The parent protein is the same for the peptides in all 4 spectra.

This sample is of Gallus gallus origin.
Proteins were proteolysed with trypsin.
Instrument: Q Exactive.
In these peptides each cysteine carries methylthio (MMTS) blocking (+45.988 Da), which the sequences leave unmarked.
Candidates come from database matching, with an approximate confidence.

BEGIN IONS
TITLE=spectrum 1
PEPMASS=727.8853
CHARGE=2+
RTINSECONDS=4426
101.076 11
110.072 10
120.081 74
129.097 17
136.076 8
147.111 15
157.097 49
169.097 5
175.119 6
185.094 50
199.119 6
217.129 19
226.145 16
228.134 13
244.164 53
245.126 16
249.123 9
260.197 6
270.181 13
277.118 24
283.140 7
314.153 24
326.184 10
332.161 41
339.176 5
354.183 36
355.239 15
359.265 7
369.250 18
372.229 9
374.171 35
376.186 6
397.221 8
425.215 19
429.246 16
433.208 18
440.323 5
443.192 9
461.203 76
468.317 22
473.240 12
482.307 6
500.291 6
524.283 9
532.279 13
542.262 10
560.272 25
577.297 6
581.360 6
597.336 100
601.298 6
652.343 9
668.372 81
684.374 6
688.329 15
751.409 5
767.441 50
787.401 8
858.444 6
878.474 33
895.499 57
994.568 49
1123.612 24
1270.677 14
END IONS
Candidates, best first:
1. SPFEVQVAPAGGAPK	99%
Fragment matches: 147.11 -> y(1), 244.16 -> y(2), 429.25 -> y(5), 597.34 -> y(7), 668.37 -> y(8), 767.44 -> y(9), 895.50 -> y(10), 994.57 -> y(11), 1123.61 -> y(12), 1270.68 -> y(13), 684.37 -> y(14)++, 185.09 -> b(2), 332.16 -> b(3), 461.20 -> b(4), 560.27 -> b(5), 688.33 -> b(6), 787.40 -> b(7), 858.44 -> b(8), 878.47 -> y(10)-NH3, 314.15 -> b(3)-H2O, 443.19 -> b(4)-H2O, 542.26 -> b(5)-H2O, 157.10 -> a(2), 433.21 -> a(4), 532.28 -> a(5), 169.10 -> int. AP, 228.13 -> int. VQ, 249.12 -> int. FE-CO, 277.12 -> int. FE, 283.14 -> int. PAGG, 374.17 -> int. PFE, 376.19 -> int. FEV, 473.24 -> int. PFEV, 601.30 -> int. PFEVQ, 120.08 -> Imm-F

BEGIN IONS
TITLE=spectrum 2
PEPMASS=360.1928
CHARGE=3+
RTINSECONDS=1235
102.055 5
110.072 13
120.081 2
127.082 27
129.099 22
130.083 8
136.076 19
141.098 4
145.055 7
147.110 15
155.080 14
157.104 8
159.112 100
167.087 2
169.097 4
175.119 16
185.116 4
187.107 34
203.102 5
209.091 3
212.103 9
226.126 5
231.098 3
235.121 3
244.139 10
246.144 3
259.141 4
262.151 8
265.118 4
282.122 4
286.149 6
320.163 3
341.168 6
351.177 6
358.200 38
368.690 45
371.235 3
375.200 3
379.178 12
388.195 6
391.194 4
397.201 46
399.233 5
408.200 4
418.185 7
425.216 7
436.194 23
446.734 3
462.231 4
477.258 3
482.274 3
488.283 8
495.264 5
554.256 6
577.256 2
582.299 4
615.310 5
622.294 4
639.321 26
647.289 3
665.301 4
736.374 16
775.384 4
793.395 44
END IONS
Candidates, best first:
1. VSVGPGSHPNK	99%
Fragment matches: 495.26 -> y(4), 582.30 -> y(5), 639.32 -> y(6), 320.16 -> y(6)++, 736.37 -> y(7), 368.69 -> y(7)++, 793.40 -> y(8), 397.20 -> y(8)++, 446.73 -> y(9)++, 187.11 -> b(2), 477.26 -> y(4)-H2O, 622.29 -> y(6)-NH3, 775.38 -> y(8)-H2O, 388.20 -> y(8)-H2O++, 169.10 -> b(2)-H2O, 159.11 -> a(2), 155.08 -> int. GP, 212.10 -> int. PN, 436.19 -> int. SHPN, 110.07 -> Imm-H

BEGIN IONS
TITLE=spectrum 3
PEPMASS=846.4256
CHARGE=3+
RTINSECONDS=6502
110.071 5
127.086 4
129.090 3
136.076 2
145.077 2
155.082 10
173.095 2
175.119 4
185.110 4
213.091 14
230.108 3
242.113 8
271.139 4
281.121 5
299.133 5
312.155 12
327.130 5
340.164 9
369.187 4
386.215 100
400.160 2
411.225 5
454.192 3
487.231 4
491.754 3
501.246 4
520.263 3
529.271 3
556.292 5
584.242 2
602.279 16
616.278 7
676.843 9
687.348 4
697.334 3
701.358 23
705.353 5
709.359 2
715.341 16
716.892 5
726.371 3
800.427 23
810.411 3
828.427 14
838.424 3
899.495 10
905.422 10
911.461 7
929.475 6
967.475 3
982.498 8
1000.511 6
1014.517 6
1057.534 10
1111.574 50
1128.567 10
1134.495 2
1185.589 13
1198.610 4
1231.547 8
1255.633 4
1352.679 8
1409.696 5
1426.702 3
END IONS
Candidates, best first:
1. TTHFDILTAGAGPGSPDVVVTDPGGR	99%
Fragment matches: 175.12 -> y(1), 386.22 -> y(4), 501.25 -> y(5), 701.36 -> y(7), 800.43 -> y(8), 899.50 -> y(9), 1014.52 -> y(10), 1111.57 -> y(11), 556.29 -> y(11)++, 1198.61 -> y(12), 1255.63 -> y(13), 1352.68 -> y(14), 676.84 -> y(14)++, 1409.70 -> y(15), 705.35 -> y(15)++, 340.16 -> b(3), 487.23 -> b(4), 715.34 -> b(6), 828.43 -> b(7), 929.48 -> b(8), 1000.51 -> b(9), 1057.53 -> b(10), 529.27 -> b(10)++, 1128.57 -> b(11), 1185.59 -> b(12), 1426.70 -> b(15), 369.19 -> y(4)-NH3, 584.24 -> b(5)-H2O, 697.33 -> b(6)-H2O, 810.41 -> b(7)-H2O, 911.46 -> b(8)-H2O, 982.50 -> b(9)-H2O, 491.75 -> b(9)-H2O++, 520.26 -> b(10)-H2O++, 687.35 -> a(6), 127.09 -> int. GP-CO, 155.08 -> int. GP, 242.11 -> int. PGS, 299.13 -> int. GPGS, 312.16 -> int. PDV, 327.13 -> int. DPGG, 400.16 -> int. HFD, 411.23 -> int. PDVV, 454.19 -> int. PGSPD, 110.07 -> Imm-H

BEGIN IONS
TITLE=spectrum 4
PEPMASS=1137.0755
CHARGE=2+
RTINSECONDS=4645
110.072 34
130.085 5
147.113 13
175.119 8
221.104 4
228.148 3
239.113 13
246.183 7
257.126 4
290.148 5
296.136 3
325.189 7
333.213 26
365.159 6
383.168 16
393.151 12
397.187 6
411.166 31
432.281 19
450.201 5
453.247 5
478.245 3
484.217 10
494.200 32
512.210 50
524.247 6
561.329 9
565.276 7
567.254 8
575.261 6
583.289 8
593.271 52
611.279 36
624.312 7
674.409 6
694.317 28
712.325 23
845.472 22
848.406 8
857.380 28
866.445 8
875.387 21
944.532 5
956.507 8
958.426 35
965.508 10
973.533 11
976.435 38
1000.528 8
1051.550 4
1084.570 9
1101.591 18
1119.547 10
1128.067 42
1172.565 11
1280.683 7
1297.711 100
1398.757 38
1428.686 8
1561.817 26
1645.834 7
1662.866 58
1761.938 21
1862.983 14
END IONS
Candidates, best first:
1. DGTHTVTYTPVQQGNLEVSVK	99%
Fragment matches: 147.11 -> y(1), 246.18 -> y(2), 333.21 -> y(3), 432.28 -> y(4), 561.33 -> y(5), 674.41 -> y(6), 845.47 -> y(8), 973.53 -> y(9), 1101.59 -> y(10), 1297.71 -> y(12), 1398.76 -> y(13), 1561.82 -> y(14), 1662.87 -> y(15), 1761.94 -> y(16), 1862.98 -> y(17), 1000.53 -> y(18)++, 411.17 -> b(4), 512.21 -> b(5), 611.28 -> b(6), 712.33 -> b(7), 875.39 -> b(8), 976.44 -> b(9), 1172.57 -> b(11), 1428.69 -> b(13), 130.09 -> y(1)-NH3, 956.51 -> y(9)-NH3, 1084.57 -> y(10)-NH3, 1280.68 -> y(12)-NH3, 1645.83 -> y(15)-NH3, 393.15 -> b(4)-H2O, 494.20 -> b(5)-H2O, 593.27 -> b(6)-H2O, 694.32 -> b(7)-H2O, 857.38 -> b(8)-H2O, 958.43 -> b(9)-H2O, 848.41 -> b(16)-NH3++, 383.17 -> a(4), 484.22 -> a(5), 1128.07 -> parent-H2O++, 221.10 -> int. TH-H2O, 239.11 -> int. TH, 257.13 -> int. QQ, 296.14 -> int. GTH, 325.19 -> int. PVQ, 453.25 -> int. PVQQ, 624.31 -> int. PVQQGN, 110.07 -> Imm-H

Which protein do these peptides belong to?
Filamin (Q90WF1).